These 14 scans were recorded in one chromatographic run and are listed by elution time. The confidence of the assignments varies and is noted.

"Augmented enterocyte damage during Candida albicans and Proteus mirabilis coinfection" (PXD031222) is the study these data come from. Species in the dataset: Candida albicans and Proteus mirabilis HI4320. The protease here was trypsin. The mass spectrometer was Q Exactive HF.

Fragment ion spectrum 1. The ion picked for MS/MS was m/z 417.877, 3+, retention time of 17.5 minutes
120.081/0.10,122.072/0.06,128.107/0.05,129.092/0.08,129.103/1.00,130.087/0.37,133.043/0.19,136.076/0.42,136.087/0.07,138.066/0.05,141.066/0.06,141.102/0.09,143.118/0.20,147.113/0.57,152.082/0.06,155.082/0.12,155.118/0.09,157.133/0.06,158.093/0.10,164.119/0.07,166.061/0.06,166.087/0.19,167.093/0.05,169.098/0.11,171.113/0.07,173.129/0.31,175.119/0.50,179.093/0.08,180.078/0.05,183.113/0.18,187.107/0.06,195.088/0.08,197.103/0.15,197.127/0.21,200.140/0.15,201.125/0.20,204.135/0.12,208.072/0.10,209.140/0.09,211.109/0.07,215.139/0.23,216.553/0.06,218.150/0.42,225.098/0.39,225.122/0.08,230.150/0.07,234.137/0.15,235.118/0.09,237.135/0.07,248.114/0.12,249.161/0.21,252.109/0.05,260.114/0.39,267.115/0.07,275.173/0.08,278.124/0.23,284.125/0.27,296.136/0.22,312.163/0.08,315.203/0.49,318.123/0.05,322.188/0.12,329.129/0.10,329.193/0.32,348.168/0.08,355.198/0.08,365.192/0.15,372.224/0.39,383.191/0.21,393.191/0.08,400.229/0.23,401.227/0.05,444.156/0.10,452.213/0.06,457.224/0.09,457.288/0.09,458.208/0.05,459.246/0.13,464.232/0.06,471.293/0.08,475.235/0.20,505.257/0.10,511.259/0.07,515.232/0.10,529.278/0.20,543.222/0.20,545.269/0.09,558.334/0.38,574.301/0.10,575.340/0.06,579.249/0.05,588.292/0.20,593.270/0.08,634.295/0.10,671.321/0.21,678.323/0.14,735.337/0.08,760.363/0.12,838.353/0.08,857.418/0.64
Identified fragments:
147.11  y1 +K
218.15  y2 +A
315.20  y3 +P
475.24  y4 +C[+57.0215]
574.30  y5 +V
760.36  y7 +GE
857.42  y8 +P
171.11  b2 +VA
678.32  b7
129.10  y1-H2O
130.09  y1-NH3
200.14  y2-H2O
201.13  y2-NH3
457.22  y4-H2O
458.21  y4-NH3
143.12  a2
230.15  a3
278.12  ASH-H2O internal
284.13  PGE internal
296.14  ASH internal
329.13  C[+57.0215]PA internal
383.19  PGEV internal
393.19  ASHP internal
543.22  PGEVC[+57.0215] internal
133.04  immonium C(cam)
Possible sequences:
1. VASHPGEVC[+57.0215]PAK	0.99

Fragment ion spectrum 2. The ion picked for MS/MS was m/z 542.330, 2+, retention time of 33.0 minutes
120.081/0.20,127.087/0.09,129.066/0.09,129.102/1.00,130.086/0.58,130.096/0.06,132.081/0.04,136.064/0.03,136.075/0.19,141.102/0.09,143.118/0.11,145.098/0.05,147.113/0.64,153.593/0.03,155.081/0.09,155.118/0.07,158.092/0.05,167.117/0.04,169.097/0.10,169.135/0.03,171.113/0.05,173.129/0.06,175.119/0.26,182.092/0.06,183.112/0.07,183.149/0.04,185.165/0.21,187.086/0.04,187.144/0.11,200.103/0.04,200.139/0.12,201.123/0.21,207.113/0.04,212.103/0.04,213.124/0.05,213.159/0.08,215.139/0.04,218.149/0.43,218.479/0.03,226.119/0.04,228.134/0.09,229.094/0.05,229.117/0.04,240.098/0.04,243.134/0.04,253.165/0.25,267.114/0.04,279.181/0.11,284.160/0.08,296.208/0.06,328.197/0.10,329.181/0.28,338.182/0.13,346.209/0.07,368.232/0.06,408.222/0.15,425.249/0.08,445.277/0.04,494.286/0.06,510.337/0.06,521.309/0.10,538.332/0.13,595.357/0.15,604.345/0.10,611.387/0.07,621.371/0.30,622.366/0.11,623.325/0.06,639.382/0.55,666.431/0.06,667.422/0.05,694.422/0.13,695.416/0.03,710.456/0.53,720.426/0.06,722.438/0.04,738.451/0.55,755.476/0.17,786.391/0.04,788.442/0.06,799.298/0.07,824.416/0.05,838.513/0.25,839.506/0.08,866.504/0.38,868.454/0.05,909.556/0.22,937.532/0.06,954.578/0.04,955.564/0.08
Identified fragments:
147.11  y1 +K
218.15  y2 +A
346.21  y3 +Q
445.28  y4 +V
788.44  y7 +ELT
296.21  b2 +[+26.0157]-IR
425.25  b3 +E
538.33  b4 +L
639.38  b5 +T
738.45  b6 +V
866.50  b7 +Q
937.53  b8 +A
129.10  y1-H2O
130.09  y1-NH3
200.14  y2-H2O
201.12  y2-NH3
328.20  y3-H2O
329.18  y3-NH3
279.18  b2-NH3
408.22  b3-NH3
521.31  b4-NH3
621.37  b5-H2O
510.34  a4
611.39  a5
710.46  a6
838.51  a7
187.14  LT-CO internal
200.10  QA internal
215.14  LT internal
228.13  VQ internal
243.13  EL internal
Possible sequences:
1. [+26.0157]-IRELTVQAK	0.90

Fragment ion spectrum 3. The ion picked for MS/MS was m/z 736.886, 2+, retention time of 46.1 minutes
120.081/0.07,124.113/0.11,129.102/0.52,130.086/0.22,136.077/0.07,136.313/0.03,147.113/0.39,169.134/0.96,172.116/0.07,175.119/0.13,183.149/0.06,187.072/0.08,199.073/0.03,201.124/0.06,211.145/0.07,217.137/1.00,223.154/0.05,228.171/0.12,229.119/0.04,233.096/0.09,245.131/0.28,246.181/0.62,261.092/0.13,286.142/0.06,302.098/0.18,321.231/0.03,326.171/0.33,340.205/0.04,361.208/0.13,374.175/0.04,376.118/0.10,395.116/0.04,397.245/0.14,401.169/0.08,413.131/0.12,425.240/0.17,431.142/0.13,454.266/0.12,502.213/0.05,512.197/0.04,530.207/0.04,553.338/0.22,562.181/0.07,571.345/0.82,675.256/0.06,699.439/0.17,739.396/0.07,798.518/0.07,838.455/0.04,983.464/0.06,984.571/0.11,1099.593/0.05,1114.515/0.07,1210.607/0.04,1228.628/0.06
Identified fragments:
147.11  y1 +K
246.18  y2 +V
361.21  y3 +D
571.35  y5 +PL
699.44  y6 +K
984.57  y9 +GEV
1099.59  y10 +N[+0.9840]
1228.63  y11 +E
245.13  b2 +IM
374.18  b3 +E
129.10  y1-H2O
130.09  y1-NH3
228.17  y2-H2O
553.34  y5-H2O
217.14  a2
183.15  PL-CO internal
187.07  GE internal
201.12  EV-CO internal
211.15  PL internal
229.12  EV internal
233.10  ME-CO internal
261.09  ME internal
286.14  GEV internal
302.10  EN[+0.9840]G internal
326.17  PLD internal
376.12  MEN[+0.9840] internal
401.17  N[+0.9840]GEV internal
425.24  PLDV internal
431.14  EN[+0.9840]GE internal
454.27  EVKP internal
Possible sequences:
1. IMEN[+0.9840]GEVKPLDVK	0.99

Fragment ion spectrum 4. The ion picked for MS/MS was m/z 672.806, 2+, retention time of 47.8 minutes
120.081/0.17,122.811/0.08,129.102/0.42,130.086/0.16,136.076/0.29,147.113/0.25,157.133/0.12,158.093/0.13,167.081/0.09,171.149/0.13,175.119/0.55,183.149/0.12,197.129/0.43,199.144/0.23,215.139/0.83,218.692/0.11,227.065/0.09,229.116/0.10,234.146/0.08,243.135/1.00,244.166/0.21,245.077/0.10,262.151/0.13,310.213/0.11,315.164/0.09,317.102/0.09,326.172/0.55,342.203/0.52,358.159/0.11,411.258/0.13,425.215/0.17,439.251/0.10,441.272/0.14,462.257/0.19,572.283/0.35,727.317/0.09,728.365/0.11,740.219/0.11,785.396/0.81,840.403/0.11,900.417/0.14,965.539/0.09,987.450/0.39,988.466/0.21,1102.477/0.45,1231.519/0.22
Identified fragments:
175.12  y1 +R
262.15  y2 +S
425.22  y3 +Y
572.28  y4 +F
728.37  y6 +GV
785.40  y7 +G
900.42  y8 +N[+0.9840]
987.45  y9 +S
1102.48  y10 +D
1231.52  y11 +E
243.14  b2 +IE
358.16  b3 +D
158.09  y1-NH3
215.14  a2
227.07  ED-H2O internal
245.08  ED internal
120.08  immonium F
136.08  immonium Y
Possible sequences:
1. IEDSN[+0.9840]GGVFYSR	0.99

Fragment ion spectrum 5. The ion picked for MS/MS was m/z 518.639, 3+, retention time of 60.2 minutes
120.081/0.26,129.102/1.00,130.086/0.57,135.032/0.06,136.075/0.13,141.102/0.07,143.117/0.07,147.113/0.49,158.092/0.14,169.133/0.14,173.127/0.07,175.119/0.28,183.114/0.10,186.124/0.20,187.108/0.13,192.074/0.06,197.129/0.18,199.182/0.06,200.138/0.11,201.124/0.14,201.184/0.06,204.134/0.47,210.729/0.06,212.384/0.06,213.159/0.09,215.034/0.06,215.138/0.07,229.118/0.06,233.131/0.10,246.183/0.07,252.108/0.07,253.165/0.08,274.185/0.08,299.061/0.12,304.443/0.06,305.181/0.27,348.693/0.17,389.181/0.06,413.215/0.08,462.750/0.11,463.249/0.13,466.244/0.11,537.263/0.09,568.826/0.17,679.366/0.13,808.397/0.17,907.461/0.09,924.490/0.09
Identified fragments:
147.11  y1 +K
204.13  y2 +G
305.18  y3 +T
348.69  b5++
413.22  b6++ +E
924.49  b7 +V
462.75  b7++
568.83  b9++ +IV
129.10  y1-H2O
130.09  y1-NH3
186.12  y2-H2O
187.11  y2-NH3
201.12  y4-NH3++
808.40  b6-NH3
907.46  b7-NH3
197.13  LT-H2O internal
213.16  VI internal
215.14  LT internal
229.12  EV internal
463.25  b7++ isotope
Possible sequences:
1. [+26.0157]-IRREDEVIVLTGK	0.65
2. another sequence or form	0.35

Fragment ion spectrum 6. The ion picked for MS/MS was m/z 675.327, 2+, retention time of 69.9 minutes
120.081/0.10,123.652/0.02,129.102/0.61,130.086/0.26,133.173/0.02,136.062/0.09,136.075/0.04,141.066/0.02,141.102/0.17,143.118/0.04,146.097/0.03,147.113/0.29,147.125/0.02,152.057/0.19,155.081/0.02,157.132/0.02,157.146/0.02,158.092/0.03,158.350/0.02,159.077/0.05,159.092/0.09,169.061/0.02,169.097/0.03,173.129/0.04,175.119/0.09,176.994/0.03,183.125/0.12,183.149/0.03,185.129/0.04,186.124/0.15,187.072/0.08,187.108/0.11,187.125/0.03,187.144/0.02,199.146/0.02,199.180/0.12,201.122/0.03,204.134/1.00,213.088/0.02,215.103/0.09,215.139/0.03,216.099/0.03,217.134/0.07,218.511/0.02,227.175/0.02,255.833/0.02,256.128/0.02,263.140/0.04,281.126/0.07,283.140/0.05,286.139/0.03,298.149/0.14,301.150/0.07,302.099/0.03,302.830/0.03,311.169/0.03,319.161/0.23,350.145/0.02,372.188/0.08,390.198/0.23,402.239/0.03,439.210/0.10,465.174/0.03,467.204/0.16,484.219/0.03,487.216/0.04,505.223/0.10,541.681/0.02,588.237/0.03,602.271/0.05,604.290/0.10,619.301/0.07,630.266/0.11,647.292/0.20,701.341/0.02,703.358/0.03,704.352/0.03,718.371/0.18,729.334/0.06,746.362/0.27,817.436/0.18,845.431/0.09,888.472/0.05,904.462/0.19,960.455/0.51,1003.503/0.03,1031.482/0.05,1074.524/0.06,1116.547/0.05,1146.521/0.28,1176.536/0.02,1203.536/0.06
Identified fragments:
147.11  y1 +K
204.13  y2 +G
319.16  y3 +D
390.20  y4 +A
505.22  y5 +D
604.29  y6 +V
703.36  y7 +V
183.13  b1 +[+26.0157]-R
298.15  b2 +D
647.29  b4 +WY
746.36  b5 +V
845.43  b6 +V
960.46  b7 +D
1031.48  b8 +A
1146.52  b9 +D
1203.54  b10 +G
602.27  b10++
129.10  y1-H2O
130.09  y1-NH3
186.12  y2-H2O
187.11  y2-NH3
301.15  y3-H2O
372.19  y4-H2O
487.22  y5-H2O
281.13  b2-NH3
467.20  b3-NH3
630.27  b4-NH3
729.33  b5-NH3
619.30  a4
718.37  a5
817.44  a6
1003.50  a8
159.08  DA-CO internal
187.07  DA internal
215.10  VD internal
263.14  YV internal
286.14  VDA internal
302.10  DAD internal
465.17  DWY internal
136.08  immonium Y
159.09  immonium W
Possible sequences:
1. [+26.0157]-RDWYVVDADGK	0.90

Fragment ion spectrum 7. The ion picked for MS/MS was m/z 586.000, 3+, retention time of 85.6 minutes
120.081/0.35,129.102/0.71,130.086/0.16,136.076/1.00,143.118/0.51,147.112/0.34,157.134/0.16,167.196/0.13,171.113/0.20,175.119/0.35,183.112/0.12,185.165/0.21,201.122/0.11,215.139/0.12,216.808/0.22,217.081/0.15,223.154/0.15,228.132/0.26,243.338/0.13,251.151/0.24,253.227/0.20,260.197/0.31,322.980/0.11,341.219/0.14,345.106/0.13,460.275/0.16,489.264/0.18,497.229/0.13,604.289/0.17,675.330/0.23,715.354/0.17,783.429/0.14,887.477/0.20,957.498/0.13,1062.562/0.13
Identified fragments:
147.11  y1 +K
260.20  y2 +L
489.26  y5 +GGD
604.29  y6 +N[+0.9840]
675.33  y7 +A
887.48  y9 +LV
129.10  y1-H2O
130.09  y1-NH3
Possible sequences:
1. IKEINTGILVAN[+0.9840]GGDLK	0.90

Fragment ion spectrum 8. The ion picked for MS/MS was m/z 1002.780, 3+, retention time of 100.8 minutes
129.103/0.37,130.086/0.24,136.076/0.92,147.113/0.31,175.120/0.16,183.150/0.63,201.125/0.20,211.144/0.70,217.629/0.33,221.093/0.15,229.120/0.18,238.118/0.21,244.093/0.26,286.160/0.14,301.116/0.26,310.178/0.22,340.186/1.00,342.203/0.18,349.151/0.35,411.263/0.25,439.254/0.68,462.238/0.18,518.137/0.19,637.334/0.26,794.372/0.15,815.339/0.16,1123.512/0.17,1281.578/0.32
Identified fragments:
147.11  y1 +K
310.18  y2 +Y
637.33  y5 +VNN
1123.51  y9
1281.58  y11 +GT
221.09  b2 +YG
349.15  b3 +Q
129.10  y1-H2O
130.09  y1-NH3
340.19  PLE internal
342.20  LEV internal
439.25  PLEV internal
136.08  immonium Y
Possible sequences:
1. YGQPLEVVTTGC[+57.0215]C[+57.0215]GMAGTYGHEVNNYK picked at isotope +1	0.90

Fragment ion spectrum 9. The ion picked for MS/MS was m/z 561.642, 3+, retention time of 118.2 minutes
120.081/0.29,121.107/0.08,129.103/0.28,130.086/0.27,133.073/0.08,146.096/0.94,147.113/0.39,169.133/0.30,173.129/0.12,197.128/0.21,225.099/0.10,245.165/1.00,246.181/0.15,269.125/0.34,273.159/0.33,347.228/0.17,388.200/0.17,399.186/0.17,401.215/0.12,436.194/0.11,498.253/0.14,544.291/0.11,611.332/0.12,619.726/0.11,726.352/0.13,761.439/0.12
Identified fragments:
147.11  y1 +K
246.18  y2 +V
347.23  y3 +T
761.44  y7
273.16  b2 +[+26.0157]-VF
401.22  b3 +Q
726.35  b6 +THS
129.10  y1-H2O
130.09  y1-NH3
245.17  a2
169.13  PV-CO internal
197.13  PV internal
225.10  HS internal
498.25  PVVDS internal
120.08  immonium F
Possible sequences:
1. [+26.0157]-VFQTHSPVVDSITVK	0.90

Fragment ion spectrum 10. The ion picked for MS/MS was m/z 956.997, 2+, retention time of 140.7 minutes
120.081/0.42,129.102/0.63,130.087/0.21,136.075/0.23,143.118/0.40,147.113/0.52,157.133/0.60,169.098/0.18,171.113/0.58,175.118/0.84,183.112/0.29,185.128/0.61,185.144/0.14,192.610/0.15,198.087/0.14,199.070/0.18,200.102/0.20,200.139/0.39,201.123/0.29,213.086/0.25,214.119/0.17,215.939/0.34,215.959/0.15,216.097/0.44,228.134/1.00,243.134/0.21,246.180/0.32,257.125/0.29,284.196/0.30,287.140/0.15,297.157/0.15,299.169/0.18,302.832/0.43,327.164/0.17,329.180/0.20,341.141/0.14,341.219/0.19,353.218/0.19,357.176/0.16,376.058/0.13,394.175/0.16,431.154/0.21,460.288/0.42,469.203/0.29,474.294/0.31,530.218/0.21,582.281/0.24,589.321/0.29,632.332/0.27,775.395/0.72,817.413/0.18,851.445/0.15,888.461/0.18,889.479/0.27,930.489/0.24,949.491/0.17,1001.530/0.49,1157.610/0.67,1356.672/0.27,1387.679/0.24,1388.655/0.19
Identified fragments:
147.11  y1 +K
246.18  y2 +V
474.29  y4 +EV
589.32  y5 +D
775.40  y6 +W
1356.67  y11
171.11  b2 +VA
284.20  b3 +I
129.10  y1-H2O
130.09  y1-NH3
143.12  a2
299.17  AIN internal
329.18  INT internal
431.15  WDE internal
469.20  PDQQ internal
Possible sequences:
1. VAINTGPDQQIWDEVVK picked at isotope +1	0.99

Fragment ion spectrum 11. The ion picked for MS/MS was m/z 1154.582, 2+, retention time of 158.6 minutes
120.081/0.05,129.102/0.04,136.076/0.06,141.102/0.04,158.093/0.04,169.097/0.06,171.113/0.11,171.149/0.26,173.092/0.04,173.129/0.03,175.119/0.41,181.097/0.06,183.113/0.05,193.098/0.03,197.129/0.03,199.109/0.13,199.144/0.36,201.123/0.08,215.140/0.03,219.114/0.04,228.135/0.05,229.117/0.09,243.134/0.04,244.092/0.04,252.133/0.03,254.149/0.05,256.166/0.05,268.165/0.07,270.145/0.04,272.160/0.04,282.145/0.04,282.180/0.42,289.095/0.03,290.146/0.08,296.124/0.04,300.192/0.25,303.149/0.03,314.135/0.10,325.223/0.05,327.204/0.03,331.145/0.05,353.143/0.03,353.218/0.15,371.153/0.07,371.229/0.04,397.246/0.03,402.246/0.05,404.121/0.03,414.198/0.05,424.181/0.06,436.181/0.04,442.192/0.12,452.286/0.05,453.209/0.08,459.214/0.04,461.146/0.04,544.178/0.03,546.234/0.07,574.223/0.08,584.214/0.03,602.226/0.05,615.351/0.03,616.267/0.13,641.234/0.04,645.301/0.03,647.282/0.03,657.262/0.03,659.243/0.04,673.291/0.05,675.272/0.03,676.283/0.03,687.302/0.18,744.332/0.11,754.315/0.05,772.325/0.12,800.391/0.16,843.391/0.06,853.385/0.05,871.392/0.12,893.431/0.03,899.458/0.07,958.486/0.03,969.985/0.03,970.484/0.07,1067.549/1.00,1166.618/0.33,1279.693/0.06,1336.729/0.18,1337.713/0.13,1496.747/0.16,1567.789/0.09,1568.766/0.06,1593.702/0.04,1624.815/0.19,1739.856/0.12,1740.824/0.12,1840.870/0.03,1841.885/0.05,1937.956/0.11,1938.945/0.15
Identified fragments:
175.12  y1 +R
290.15  y2 +D
453.21  y3 +Y
616.27  y4 +Y
687.30  y5 +A
800.39  y6 +L
899.46  y7 +V
970.48  y8 +A
1067.55  y9 +P
1166.62  y10 +V
1279.69  y11 +I
1336.73  y12 +G
1496.75  y13 +C[+57.0215]
1567.79  y14 +A
1624.82  y15 +G
1739.86  y16 +N[+0.9840]
1840.87  y17 +T
1937.96  y18 +P
199.14  b2 +VV
300.19  b3 +T
371.23  b4 +A
158.09  y1-NH3
436.18  y3-NH3
282.18  b3-H2O
353.22  b4-H2O
171.15  a2
141.10  AP-CO internal
169.10  AP internal
171.11  GI internal
173.09  TA internal
173.13  VT-CO internal
181.10  PT-H2O internal
183.11  VT-H2O internal
197.13  VP internal
199.11  PT internal
201.12  VT internal
244.09  N[+0.9840]GA internal
252.13  TAP-H2O internal
254.15  VTA-H2O internal
268.17  VPA internal
270.15  TAP internal
272.16  VTA internal
289.10  GAC[+57.0215] internal
296.12  PTN[+0.9840]-H2O internal
314.14  PTN[+0.9840] internal
331.15  C[+57.0215]GI internal
371.15  PTN[+0.9840]G internal
404.12  N[+0.9840]GAC[+57.0215] internal
442.19  PTN[+0.9840]GA internal
452.29  PAVLA internal
602.23  PTN[+0.9840]GAC[+57.0215] internal
615.35  PAVLAY internal
136.08  immonium Y
1841.89  y17 isotope
1938.95  y18 isotope
Possible sequences:
1. VVTAPTN[+0.9840]GAC[+57.0215]GIVPAVLAYYDR	0.90

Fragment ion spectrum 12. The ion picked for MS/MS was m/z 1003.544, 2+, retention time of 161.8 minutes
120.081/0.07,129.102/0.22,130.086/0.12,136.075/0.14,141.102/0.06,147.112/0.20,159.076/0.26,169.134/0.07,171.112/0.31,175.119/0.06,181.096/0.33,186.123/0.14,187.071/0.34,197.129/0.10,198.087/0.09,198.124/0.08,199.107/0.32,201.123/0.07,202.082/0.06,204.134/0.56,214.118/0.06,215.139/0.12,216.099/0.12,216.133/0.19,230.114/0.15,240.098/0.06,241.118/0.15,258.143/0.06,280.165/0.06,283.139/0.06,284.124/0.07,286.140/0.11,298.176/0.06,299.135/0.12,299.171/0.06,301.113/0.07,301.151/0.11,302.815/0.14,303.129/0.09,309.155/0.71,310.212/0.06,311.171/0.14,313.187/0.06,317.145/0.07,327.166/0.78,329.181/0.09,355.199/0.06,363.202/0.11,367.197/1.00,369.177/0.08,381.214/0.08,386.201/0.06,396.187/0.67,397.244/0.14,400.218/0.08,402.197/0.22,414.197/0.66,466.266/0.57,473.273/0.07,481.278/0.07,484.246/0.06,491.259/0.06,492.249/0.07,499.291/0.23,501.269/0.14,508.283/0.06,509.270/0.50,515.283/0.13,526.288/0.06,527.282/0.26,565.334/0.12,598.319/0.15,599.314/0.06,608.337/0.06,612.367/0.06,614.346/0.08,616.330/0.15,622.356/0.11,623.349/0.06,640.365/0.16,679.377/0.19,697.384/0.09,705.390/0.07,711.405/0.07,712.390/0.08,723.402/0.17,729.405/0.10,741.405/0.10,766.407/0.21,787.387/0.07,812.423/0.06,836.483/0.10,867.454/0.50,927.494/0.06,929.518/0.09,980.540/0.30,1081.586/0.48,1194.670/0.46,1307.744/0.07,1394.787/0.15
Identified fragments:
147.11  y1 +K
204.13  y2 +G
367.20  y3 +Y
466.27  y4 +V
565.33  y5 +V
679.38  y6 +N
766.41  y7 +S
867.45  y8 +T
980.54  y9 +I
1081.59  y10 +T
1194.67  y11 +L
1307.74  y12 +I
1394.79  y13 +S
187.07  b2 +N[+0.9840]A
286.14  b3 +V
129.10  y1-H2O
130.09  y1-NH3
186.12  y2-H2O
159.08  a2
258.14  a3
280.17  VPT-H2O internal
283.14  SNV-H2O internal
298.18  VPT internal
299.14  TQS-H2O internal
301.15  SNV internal
303.13  TSN internal
309.16  PTQ-H2O internal
311.17  QSI-H2O internal
313.19  NVV internal
317.15  TQS internal
327.17  PTQ internal
329.18  QSI internal
400.22  SNVV internal
402.20  TSNV internal
414.20  PTQS internal
527.28  PTQSI internal
640.37  PTQSIL internal
136.08  immonium Y
Possible sequences:
1. N[+0.9840]AVPTQSILTITSNVVYGK	0.98

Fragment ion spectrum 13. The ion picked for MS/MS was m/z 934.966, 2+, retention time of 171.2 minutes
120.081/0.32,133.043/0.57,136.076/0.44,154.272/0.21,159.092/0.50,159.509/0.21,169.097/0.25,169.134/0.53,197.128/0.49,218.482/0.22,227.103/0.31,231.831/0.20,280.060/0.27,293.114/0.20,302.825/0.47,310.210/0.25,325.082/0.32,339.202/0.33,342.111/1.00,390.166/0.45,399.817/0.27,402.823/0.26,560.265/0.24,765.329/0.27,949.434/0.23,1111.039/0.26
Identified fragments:
342.11  y2 +C[+57.0215]Y
169.10  b2 +AP
560.27  b5 +EYV
949.43  b9
310.21  PVL internal
390.17  PEY internal
120.08  immonium F
133.04  immonium C(cam)
136.08  immonium Y
Possible sequences:
1. APEYVFNAGVPVLGIC[+57.0215]Y	0.70
2. another sequence or form	0.30

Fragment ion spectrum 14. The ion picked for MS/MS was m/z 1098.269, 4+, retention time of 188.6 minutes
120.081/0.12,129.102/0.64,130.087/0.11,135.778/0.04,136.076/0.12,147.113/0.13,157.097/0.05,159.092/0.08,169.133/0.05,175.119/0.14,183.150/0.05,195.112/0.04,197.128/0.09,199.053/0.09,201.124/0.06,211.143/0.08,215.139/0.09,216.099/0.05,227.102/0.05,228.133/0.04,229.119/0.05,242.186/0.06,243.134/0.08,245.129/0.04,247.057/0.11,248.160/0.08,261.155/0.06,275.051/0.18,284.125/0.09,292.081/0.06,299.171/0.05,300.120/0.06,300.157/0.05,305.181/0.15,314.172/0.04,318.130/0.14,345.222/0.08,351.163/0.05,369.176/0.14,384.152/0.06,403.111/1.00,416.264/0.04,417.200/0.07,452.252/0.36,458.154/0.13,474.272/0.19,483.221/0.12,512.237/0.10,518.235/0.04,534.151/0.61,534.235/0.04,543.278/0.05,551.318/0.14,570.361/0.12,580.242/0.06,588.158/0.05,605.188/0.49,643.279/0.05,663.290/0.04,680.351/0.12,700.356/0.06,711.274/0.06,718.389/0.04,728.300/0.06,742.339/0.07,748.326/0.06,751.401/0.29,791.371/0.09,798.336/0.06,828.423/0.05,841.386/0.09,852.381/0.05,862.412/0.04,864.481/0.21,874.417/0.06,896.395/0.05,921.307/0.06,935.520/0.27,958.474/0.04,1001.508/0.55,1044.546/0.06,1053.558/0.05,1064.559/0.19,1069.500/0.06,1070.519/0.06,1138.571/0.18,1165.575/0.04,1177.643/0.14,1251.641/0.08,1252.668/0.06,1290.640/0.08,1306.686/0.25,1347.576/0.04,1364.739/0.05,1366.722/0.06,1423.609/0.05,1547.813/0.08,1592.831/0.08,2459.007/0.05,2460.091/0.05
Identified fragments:
147.11  y1 +K
248.16  y2 +T
305.18  y3 +G
452.25  y4 +F
551.32  y5 +V
751.40  y7 +AE
864.48  y8 +I
935.52  y9 +A
1064.56  y10 +E
1177.64  y11 +L
1306.69  y12 +E
275.05  b2 +C[+39.9949]M
403.11  b3 +Q
534.15  b4 +M
605.19  b5 +A
921.31  b8 +MQG
129.10  y1-H2O
130.09  y1-NH3
588.16  b5-NH3
247.06  a2
157.10  VG internal
169.13  PV-CO internal
197.13  PV internal
201.12  ID-CO internal
215.14  EL-CO internal
216.10  NT internal
228.13  IN internal
229.12  ID internal
242.19  LK internal
243.13  EL internal
299.17  QGI internal
300.16  AEV internal
314.17  LEA internal
369.18  PVGD internal
120.08  immonium F
136.08  immonium Y
Possible sequences:
1. C[+39.9949]MQMAMQGIDHVDYINTHGTSTPVGDLKELEAIAEVFGTK	0.40
2. another sequence or form	0.60